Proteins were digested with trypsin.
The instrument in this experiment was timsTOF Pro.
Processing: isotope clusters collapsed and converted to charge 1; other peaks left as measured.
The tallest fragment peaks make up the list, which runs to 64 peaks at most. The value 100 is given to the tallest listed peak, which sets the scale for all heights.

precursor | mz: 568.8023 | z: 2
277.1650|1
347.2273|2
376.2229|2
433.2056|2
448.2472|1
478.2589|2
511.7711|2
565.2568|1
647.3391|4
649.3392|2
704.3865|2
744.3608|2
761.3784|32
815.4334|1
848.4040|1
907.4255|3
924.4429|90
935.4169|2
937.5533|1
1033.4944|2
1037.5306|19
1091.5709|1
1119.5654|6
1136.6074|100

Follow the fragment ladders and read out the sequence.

The precursor, m/z 568.8023 with charge state 2+, has neutral mass 1135.590 Da.

y series, C-terminal end first, starting from the mass of water plus a proton (19.018):
y(n) 433.2056: +414.1878 = a gap that this step does not resolve
y(n) 647.3391: +214.1335 = a gap that may be L/I + T (this step gives no order)
y(n) 761.3784: +114.0393 = N
y(n) 924.4429: +163.0645 = Y
y(n) 1037.5306: +113.0877 = L/I
Between the last y ion and the whole peptide (MH+): 99.07 = V

Series: b; read from: N-terminus; start: a proton (1.007):
b(n) 376.2229: +375.2156 = a gap that this step does not resolve
b(n) 704.3865: +328.1636 = a gap that this step does not resolve
Beyond the last b ion, up to the whole peptide (MH+, less water): 414.20 = a gap that this step does not resolve

These singly charged ions give only part of the sequence: VLYN(214.1335 Da)(414.1878 Da). L is written for L/I.

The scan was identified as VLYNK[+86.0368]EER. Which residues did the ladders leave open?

214.1335 = K[+86.0368] (calculated 214.132)
414.1878 = EER (calculated 414.186)
Calculated mass 1135.587 Da; observed 1135.590 Da.

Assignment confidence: 0.90
Peak assignments:
433.21  y3+ +EER
647.34  y4+ +K[+86.0368]
761.38  y5+ +N
924.44  y6+ +Y
1037.53  y7+ +L
376.22  b3+ +VLY
704.39  b5+ +NK[+86.0368]
744.36  y5-NH3+
907.43  y6-NH3+
815.43  b6-H2O+